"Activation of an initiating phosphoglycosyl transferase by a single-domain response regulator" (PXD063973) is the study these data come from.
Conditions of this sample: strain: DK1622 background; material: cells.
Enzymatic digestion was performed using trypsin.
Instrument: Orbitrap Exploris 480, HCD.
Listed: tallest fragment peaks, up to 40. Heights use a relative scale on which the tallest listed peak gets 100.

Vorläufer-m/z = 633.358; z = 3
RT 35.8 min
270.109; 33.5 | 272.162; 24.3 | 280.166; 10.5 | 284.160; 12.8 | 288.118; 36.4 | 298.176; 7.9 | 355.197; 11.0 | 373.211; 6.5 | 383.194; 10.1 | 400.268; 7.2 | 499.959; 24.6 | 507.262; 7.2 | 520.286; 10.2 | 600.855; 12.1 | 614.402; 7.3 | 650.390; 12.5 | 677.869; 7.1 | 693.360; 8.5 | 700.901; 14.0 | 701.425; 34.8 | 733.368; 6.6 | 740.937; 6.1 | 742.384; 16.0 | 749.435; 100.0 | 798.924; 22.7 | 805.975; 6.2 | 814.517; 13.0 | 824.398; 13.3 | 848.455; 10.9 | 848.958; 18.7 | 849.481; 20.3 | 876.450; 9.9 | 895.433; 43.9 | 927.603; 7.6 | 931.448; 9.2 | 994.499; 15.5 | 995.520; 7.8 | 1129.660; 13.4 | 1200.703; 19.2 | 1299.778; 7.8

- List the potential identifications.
    AESLPTVASDLISLTKPR, 0.99

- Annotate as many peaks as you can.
  400.268 = y_3, 614.402 = y_5, 701.425 = y_6, 814.517 = y_7, 927.603 = y_8, 1129.660 = y_10, 1200.703 = y_11, 600.855 = y_11++, 1299.778 = y_12, 650.390 = y_12++, 700.901 = y_13++, 749.435 = y_14++, 805.975 = y_15++, 849.481 = y_16++, 288.118 = b_3, 740.937 = y_14-NH3++, 270.109 = b_3-H2O, 383.194 = b_4-H2O, 272.162 = internal TVA, 280.166 = internal SLP-H2O, 298.176 = internal SLP